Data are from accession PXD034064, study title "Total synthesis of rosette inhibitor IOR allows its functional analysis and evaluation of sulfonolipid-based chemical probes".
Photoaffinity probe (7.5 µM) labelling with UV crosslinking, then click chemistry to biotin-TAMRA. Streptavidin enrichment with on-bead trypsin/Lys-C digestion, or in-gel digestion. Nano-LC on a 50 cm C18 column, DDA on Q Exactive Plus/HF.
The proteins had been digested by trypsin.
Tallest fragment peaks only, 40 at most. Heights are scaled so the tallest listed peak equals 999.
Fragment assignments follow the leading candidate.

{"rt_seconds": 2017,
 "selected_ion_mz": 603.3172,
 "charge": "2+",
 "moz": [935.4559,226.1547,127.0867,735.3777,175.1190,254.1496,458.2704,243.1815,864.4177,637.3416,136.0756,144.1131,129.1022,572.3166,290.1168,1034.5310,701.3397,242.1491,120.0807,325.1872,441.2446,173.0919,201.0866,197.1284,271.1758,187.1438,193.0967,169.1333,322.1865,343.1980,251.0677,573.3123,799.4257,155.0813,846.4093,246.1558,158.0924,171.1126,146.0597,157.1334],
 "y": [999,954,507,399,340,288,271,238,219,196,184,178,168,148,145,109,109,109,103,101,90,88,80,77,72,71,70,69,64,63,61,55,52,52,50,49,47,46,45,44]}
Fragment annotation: y1 at 175.1190, y4 at 458.2704, y5 at 572.3166, y6 at 735.3777, y7 at 864.4177, y8 at 935.4559, y9 at 1034.5310, b2 at 271.1758, y1-NH3 at 158.0924, y4-NH3 at 441.2446, y7-H2O at 846.4093, b2-NH3 at 254.1496, b3-NH3 at 325.1872, a1 at 144.1131, a2 at 243.1815, int(VA) at 171.1126, int(AE-CO) at 173.0919, int(AE) at 201.0866, immonium Y at 136.0756
Shortlist:
1. K[Carbamyl]VAEYNPSVR - leaning, 75%
2. [Carbamyl]-KVAEYNPSVR - doubtful, 10%
Protein: ubiquitinyl hydrolase 1 (PTSG_12872, F2UMB7); Precursor neutral mass: 1204.620 Da